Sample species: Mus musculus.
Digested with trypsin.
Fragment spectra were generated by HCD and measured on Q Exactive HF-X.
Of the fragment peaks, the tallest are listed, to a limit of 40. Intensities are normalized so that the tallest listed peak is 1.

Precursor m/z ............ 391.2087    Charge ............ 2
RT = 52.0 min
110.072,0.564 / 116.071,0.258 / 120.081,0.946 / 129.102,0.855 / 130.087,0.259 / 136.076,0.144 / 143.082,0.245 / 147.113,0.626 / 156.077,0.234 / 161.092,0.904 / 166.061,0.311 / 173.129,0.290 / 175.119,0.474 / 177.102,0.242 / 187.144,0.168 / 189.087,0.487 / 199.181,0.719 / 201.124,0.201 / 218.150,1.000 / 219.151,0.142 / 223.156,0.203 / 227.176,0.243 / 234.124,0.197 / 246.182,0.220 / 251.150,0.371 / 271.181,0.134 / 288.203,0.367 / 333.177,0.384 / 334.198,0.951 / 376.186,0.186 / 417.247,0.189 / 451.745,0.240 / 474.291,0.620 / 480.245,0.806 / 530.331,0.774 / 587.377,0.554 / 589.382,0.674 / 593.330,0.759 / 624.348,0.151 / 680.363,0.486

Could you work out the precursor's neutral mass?
In daltons, 780.403, from (m/z − 1.00728) × 2.

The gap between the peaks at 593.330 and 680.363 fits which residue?
The residue mass of serine (S) is 87.032, which matches the gap of 87.033.

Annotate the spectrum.
y1 = 147.113, y2 = 246.182, y5 = 593.330, y6 = 680.363, b2 = 189.087, y1-H2O = 129.102, y1-NH3 = 130.087, a2 = 161.092, Y immonium = 136.076

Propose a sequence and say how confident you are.
TSYPSVK [90%]

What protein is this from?
Ectonucleoside triphosphate diphosphohydrolase 1 (Entpd1, P55772), residues 400 to 406.

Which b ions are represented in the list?
b2.